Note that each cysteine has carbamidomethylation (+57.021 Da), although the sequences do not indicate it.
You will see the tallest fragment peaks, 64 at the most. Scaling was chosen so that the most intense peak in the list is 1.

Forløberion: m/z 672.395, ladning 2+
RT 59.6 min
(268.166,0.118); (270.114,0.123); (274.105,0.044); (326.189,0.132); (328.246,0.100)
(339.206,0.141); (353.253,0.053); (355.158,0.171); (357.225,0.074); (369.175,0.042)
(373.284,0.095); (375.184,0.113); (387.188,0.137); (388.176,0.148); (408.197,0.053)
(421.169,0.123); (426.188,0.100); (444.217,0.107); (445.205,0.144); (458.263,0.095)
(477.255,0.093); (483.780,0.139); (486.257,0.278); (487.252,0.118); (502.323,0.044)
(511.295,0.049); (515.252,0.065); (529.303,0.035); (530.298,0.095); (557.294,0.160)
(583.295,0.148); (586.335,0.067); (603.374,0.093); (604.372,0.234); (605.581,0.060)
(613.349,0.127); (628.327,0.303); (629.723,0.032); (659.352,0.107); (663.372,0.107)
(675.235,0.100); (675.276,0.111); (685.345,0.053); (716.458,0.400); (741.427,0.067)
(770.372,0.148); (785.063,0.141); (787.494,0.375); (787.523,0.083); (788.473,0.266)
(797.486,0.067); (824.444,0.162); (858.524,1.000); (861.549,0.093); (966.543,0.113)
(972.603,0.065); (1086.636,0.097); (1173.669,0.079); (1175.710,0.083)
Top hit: GLSDLAALTELLK - firm, 99%
Molecular formula: C60H106N14O20
Backbone bonds with an ion: 8 of 12
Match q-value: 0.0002
From protein: Trigger factor (tig, B8GX17)
Location: 265-277
Neutral mass: 1342.775 Da
Specificity: one end was not made by the enzyme
Stretches of unproven order: G1-L2, D4-L5, L11-K13
Assignments: y3 (373.284), y4 (502.323), y5 (603.374), y6 (716.458), y7 (787.494), y8 (858.524), y10 (1086.636), y11 (1173.669), b5 (486.257), b6 (557.294), b7 (628.327), b8 (741.427), y5-NH3 (586.335), b4-H2O (355.158), b9-H2O (824.444), a5 (458.263), a6 (529.303), SDLA internal (387.188)

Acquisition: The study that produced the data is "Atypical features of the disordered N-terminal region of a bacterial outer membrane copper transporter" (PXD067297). Sample species: Caulobacter vibrioides NA1000. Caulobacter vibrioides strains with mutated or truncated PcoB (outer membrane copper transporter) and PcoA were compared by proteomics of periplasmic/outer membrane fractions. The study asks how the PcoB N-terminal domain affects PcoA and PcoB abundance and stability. Sample details: strain: NA1000; medium: PYE. Peptides were produced with trypsin as the protease. Acquisition instrument: timsTOF Pro.